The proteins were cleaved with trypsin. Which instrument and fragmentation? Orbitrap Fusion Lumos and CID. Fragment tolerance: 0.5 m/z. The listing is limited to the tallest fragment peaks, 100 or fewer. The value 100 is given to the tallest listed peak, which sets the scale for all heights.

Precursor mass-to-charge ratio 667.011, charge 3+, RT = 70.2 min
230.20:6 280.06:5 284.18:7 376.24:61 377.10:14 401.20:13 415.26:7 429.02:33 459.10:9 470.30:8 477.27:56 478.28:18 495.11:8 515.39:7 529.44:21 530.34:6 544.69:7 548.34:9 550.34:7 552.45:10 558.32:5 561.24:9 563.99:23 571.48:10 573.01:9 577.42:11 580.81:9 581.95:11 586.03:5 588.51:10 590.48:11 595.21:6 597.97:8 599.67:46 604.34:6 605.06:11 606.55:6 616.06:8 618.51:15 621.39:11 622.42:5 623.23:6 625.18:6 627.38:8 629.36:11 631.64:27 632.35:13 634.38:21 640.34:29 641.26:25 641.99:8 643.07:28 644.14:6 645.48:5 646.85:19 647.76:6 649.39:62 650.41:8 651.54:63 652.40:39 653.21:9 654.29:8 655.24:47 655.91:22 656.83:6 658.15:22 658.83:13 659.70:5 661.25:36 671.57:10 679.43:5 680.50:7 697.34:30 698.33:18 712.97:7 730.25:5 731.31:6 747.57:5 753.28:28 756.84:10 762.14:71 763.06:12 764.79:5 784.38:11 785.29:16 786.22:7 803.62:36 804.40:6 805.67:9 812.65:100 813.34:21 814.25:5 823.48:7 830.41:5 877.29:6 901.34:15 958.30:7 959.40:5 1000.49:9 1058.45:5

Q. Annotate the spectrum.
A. y1+ +K[+229.1629] (376.24); y2+ +T (477.27); y3+ +Y (640.34); y4+ +G (697.34); y5+ +S (784.38); b3+ +RED (401.20); b6+ +TLD (730.25); b8+ +VE (958.30); b9++ +V (529.44); b10++ +S (573.01); b12++ +AS (651.54); b14++ +GY (762.14); b15++ +T (812.65); y4-H2O+ (679.43); b15-H2O++ (803.62); prec-H2O+++ (661.25); y1+ iso1 (377.10); y2+ iso1 (478.28); y4+ iso1 (698.33); b8+ iso1 (959.40)

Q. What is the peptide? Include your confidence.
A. REDTLDVEVSASGYTK[+229.1629]
Confidence in the match: firm
Alternatives: none

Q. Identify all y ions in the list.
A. y1, y2, y3, y4 and y5.

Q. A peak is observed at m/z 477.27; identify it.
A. The signal at m/z 477.27 is annotated y2+: the last 2 residues (TK), charge 1+.

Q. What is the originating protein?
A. Serine/threonine-protein kinase RIO2 (RIOK2, Q9BVS4), residues 292 to 307.